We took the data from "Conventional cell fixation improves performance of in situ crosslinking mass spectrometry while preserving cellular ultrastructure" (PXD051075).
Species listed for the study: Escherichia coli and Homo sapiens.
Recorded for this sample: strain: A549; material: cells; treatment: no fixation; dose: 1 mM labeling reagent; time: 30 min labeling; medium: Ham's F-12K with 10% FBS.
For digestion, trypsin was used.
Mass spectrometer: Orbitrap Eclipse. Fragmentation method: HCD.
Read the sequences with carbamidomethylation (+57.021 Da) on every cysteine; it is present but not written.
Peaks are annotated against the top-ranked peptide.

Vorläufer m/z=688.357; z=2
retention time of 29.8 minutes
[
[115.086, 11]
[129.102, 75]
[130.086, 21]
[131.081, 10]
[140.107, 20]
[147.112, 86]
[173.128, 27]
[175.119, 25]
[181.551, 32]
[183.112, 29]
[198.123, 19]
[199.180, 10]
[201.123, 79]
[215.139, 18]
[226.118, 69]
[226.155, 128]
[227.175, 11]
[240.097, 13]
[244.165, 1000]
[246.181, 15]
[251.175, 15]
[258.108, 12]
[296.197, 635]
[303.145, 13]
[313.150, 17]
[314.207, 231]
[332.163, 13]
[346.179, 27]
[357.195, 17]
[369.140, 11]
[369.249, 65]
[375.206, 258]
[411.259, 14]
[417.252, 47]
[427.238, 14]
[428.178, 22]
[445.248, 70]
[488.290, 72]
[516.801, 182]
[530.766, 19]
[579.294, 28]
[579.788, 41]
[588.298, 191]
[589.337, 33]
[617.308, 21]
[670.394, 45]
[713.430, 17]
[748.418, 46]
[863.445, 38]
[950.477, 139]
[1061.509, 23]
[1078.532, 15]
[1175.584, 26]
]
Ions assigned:
* 147.11 = y1+
* 246.18 = y2+
* 748.42 = y7+
* 863.45 = y8+
* 950.48 = y9+
* 1078.53 = y10+
* 1175.58 = y11+
* 588.30 = y11++
* 201.12 = b2+
* 129.10 = y1-H2O+
* 130.09 = y1-NH3+
* 1061.51 = y10-NH3+
* 530.77 = y10-H2O++
* 579.29 = y11-H2O++
* 579.79 = y11-NH3++
* 183.11 = b2-H2O+
* 173.13 = a2+
Peptide: VTPQSDGSSSK[+56.0262]VK
Conf.: highly likely, 85%
Modified residues: propionylation on K11; Theoretical neutral mass: 1374.6991 Da; Intensity explained: 22%; Cleavages seen: 7 of 12; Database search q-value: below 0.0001; Precursor neutral mass: 1374.699 Da